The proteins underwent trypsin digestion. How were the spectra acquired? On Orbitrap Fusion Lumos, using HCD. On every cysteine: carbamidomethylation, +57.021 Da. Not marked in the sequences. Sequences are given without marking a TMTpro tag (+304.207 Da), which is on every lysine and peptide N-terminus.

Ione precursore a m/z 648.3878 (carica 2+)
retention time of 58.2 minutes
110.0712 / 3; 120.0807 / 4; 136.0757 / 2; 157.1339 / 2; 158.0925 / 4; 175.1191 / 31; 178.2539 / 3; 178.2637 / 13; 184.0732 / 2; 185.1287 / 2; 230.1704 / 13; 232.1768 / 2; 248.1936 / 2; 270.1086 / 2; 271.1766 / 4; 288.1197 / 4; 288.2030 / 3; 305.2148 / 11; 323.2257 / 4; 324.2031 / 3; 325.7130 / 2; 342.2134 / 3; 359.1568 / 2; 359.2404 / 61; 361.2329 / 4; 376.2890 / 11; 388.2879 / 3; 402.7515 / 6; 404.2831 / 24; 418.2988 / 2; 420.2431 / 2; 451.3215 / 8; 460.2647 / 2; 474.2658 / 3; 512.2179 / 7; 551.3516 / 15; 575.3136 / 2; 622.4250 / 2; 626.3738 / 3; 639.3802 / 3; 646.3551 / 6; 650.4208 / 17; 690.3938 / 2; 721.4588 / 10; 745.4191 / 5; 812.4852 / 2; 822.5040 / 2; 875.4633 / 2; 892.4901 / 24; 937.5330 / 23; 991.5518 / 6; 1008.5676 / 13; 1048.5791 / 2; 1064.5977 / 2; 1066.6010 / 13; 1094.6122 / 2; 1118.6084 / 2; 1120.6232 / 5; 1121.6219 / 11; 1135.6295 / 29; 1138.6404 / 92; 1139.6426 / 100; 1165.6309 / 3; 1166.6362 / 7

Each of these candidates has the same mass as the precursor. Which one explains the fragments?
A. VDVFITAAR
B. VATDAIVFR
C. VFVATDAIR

C; VFVATDAIR.

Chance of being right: 99%
Labelled peaks: Imm-F 120.0807, int AI-CO 157.1339, y1-NH3 158.0925, y1 175.1191, int AI 185.1287, int ATD-H2O 270.1086, y2-NH3 271.1766, int ATD 288.1197, y2 288.2030, intact tag 305.2148, y3-NH3 342.2134, int ATDA 359.1568, y3 359.2404, a1 376.2890, b1 404.2831, y4 474.2658, b2 551.3516, y5 575.3136, a3 622.4250, precursor-H2O++ 639.3802, y6 646.3551, b3 650.4208, b4 721.4588, y7 745.4191, b5 822.5040, y8-NH3 875.4633, y8 892.4901, b6 937.5330, b7 1008.5676